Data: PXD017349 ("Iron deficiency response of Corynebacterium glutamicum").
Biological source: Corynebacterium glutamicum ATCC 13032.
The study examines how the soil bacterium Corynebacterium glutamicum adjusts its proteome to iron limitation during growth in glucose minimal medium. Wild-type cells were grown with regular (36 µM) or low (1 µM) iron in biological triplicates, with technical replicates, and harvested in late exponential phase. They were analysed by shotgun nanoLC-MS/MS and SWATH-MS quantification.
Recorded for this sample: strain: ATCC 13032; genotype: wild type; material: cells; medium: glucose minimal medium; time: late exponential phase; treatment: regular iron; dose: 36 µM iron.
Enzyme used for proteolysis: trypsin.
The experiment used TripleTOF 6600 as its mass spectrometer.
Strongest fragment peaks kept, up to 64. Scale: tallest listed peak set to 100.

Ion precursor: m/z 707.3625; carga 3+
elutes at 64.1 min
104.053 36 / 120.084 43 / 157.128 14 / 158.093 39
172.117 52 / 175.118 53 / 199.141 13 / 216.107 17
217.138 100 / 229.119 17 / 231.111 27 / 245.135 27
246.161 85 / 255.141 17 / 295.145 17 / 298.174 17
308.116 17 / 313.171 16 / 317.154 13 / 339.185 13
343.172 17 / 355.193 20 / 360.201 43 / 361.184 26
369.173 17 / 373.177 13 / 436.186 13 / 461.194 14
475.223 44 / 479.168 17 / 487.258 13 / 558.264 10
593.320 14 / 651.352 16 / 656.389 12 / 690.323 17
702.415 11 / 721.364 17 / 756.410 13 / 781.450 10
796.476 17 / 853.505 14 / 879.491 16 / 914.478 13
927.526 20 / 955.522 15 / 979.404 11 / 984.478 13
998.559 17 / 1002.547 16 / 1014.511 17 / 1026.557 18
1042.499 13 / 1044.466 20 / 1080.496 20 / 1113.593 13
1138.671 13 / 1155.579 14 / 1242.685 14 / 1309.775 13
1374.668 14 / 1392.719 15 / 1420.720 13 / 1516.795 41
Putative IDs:
1. MLISQRPTITEEFVDNAR (confidence 90%)
Modified residues: none
Molecular formula: C91H150N26O30S
Precursor error: -3.5 ppm
Bonds covered: 8 of 17
Source protein: DNA-directed RNA polymerase subunit alpha (rpoA, A4QBQ7)
Organism: Corynebacterium glutamicum
Fragment assignments: immonium M 104.053; y1-NH3 158.093; y1 175.118; a2 217.138; b2 245.135; y2 246.161; y3-NH3 343.172; y3 360.201; y6 2+ 361.184; y4 475.223; y6 721.364; b8 927.526; y9 1080.496; y12-NH3 1374.668